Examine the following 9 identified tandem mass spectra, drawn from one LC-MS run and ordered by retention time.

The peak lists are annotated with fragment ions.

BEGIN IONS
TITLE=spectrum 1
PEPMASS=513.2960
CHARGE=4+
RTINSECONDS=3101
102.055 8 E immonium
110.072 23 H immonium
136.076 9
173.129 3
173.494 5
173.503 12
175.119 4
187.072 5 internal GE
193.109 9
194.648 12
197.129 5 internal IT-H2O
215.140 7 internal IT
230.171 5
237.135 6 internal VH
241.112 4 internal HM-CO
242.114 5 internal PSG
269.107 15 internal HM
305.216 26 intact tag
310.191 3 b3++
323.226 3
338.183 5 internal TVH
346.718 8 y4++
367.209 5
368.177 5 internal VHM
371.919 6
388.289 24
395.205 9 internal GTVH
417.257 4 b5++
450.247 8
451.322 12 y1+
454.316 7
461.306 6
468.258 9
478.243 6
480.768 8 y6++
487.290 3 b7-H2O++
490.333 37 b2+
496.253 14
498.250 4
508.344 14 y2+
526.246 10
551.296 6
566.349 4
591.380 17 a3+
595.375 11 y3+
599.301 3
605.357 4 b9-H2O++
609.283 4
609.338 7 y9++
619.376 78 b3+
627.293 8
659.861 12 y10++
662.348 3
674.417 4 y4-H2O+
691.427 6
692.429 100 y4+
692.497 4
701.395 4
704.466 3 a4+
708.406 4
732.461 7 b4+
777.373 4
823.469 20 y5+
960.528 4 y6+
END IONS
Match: K[TMTpro]GEITGTVHMPSGK[TMTpro] [near certain, 98%]

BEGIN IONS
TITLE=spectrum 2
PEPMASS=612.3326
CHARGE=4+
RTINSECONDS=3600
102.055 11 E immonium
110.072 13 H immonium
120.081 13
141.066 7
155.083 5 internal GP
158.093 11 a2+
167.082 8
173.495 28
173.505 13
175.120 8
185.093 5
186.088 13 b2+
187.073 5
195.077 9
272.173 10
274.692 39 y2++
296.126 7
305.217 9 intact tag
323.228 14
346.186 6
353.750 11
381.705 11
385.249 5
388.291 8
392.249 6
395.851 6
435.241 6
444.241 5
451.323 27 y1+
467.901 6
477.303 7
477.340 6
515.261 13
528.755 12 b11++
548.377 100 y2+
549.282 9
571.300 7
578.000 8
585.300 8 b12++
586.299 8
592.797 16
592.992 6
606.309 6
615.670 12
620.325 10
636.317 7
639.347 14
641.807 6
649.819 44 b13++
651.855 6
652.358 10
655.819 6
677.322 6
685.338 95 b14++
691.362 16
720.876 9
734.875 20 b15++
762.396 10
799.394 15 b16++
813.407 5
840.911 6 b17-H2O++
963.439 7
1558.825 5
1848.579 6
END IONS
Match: NASVNAHHGPALEAVETTVPK[TMTpro] [very likely, 90%]

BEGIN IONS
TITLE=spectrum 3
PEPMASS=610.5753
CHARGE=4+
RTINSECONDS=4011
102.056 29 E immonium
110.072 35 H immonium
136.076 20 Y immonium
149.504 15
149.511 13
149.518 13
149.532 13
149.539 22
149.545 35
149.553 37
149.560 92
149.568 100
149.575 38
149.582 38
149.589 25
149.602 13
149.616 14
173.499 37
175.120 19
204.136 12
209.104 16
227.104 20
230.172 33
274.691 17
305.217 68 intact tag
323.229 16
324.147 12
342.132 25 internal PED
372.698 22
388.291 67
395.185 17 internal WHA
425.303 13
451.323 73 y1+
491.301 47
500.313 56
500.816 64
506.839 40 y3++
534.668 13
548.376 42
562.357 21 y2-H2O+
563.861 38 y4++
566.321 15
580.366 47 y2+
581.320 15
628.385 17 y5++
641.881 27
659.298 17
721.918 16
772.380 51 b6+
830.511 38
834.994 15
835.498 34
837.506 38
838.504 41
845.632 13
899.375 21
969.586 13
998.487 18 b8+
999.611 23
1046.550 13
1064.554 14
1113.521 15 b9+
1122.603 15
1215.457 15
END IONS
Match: LTWHAYPEDAENK[TMTpro]EK[TMTpro] [near certain, 99%]

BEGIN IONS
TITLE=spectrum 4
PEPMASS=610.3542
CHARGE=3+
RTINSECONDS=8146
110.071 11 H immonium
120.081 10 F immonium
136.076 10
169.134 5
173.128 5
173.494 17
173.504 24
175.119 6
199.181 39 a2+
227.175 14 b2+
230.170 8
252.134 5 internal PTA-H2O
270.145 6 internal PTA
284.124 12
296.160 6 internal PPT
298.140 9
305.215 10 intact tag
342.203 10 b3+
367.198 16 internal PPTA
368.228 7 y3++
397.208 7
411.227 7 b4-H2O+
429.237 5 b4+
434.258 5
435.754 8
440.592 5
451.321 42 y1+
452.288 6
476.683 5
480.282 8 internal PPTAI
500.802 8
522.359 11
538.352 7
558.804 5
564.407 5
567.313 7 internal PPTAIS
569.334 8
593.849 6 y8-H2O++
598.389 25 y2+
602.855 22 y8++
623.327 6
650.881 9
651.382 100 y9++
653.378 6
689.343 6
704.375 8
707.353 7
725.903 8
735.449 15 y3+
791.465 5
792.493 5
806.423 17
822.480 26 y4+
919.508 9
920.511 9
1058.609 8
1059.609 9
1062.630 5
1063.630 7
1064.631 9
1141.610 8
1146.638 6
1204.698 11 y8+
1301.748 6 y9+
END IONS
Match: LLDSVPPTAISHFK[TMTpro] [near certain, 99%]

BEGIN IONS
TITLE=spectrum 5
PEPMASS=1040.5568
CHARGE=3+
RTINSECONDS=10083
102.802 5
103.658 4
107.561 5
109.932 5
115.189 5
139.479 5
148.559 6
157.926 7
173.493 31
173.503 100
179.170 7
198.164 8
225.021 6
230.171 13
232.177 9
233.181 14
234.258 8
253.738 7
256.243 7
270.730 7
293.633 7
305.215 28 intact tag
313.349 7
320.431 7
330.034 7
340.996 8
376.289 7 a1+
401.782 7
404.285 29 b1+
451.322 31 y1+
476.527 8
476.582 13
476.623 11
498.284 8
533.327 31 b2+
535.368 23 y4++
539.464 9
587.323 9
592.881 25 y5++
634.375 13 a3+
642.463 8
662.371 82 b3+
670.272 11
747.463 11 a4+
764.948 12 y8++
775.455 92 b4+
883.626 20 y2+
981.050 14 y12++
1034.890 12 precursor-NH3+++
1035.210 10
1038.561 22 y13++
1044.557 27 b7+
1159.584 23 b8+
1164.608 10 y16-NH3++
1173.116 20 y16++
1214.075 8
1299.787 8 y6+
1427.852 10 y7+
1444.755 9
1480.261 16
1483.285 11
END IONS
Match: [TMTpro]-VEELPGDN[Deamidated]GVEFTQDDSVK[TMTpro]K[TMTpro] [near certain, 99%]

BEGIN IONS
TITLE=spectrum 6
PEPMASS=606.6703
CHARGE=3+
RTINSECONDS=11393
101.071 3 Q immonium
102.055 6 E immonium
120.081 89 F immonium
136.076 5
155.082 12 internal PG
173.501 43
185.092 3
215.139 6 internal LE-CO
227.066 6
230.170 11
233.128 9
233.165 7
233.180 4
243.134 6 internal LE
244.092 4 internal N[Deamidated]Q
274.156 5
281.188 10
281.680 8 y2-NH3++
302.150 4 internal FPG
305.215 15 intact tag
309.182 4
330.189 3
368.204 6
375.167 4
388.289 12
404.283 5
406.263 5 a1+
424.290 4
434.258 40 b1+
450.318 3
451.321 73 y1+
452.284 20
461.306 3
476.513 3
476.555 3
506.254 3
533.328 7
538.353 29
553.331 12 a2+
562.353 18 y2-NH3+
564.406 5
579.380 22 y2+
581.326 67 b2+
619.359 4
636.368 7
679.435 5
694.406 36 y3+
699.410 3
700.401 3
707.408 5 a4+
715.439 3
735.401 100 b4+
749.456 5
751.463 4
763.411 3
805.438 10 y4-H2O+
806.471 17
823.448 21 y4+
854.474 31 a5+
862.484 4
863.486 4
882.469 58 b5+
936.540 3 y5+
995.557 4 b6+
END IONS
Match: [TMTpro]-EFPGFLEN[Deamidated]QK[TMTpro] [near certain, 99%]

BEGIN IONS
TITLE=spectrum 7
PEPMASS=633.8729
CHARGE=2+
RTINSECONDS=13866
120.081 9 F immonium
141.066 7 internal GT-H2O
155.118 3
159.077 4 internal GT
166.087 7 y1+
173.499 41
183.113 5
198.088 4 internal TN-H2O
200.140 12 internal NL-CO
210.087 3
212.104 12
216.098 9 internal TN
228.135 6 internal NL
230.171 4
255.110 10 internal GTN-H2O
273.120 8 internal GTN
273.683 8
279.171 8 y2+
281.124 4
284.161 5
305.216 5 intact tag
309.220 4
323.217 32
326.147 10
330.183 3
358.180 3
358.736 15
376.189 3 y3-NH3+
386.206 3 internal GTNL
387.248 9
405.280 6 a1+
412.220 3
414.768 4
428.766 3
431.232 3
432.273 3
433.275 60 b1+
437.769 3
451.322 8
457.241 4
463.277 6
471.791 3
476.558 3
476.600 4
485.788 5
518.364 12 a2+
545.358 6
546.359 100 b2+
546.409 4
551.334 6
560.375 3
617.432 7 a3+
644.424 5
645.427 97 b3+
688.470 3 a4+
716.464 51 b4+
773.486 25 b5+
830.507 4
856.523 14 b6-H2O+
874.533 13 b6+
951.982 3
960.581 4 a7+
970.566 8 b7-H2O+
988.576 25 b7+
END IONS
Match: [TMTpro]-QIVAGTNLF [near certain, 99%]

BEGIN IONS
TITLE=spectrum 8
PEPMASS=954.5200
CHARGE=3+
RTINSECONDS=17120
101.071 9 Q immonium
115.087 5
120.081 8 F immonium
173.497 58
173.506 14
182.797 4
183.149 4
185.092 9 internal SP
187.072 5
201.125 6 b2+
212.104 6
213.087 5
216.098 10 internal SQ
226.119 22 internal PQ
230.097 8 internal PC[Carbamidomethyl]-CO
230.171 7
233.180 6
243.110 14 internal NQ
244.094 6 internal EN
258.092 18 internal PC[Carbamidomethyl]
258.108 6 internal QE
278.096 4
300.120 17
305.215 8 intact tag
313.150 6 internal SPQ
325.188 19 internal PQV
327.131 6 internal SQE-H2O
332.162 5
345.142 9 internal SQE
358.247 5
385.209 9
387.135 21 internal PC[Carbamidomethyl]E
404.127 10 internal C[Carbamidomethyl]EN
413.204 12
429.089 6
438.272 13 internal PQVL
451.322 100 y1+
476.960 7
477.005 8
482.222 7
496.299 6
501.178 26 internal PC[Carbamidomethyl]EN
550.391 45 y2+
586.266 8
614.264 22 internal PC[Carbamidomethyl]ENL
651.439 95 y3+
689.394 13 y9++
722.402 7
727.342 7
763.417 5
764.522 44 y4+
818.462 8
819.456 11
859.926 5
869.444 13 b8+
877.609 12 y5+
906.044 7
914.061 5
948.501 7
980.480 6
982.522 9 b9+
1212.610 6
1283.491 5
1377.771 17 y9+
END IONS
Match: LSQESPQVLLNQFPC[Carbamidomethyl]ENLLTVK[TMTpro] [very likely, 90%]

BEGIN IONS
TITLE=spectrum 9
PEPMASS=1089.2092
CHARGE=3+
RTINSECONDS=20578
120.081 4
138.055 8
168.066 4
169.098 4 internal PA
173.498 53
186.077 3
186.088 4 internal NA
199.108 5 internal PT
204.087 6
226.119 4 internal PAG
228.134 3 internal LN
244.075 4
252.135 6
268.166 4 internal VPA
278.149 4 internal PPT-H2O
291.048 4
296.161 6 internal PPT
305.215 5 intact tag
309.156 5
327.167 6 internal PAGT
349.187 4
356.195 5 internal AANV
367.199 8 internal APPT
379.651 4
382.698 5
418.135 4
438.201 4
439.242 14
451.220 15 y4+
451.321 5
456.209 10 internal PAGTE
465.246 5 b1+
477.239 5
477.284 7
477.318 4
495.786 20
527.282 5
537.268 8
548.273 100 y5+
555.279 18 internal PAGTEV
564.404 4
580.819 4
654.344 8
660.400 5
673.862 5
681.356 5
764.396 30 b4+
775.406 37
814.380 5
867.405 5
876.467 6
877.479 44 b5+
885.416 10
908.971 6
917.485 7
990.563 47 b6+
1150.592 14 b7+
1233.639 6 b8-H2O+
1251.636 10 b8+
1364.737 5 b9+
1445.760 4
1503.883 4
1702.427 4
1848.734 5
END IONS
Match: [TMTpro]-C[Carbamidomethyl]LGELIC[Carbamidomethyl]TLNAANVPAGTEVVC[Carbamidomethyl]APPTAY [very likely, 90%]

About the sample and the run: Sample origin: Mus musculus. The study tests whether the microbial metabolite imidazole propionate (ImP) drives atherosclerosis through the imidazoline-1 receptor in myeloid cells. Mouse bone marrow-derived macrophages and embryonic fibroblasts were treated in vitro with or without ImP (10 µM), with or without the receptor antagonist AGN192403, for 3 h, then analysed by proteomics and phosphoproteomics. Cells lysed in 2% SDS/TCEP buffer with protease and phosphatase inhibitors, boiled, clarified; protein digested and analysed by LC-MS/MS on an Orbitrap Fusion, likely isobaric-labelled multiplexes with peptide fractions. Digestion protease: trypsin. Fragmentation: HCD; instrument: Orbitrap Fusion.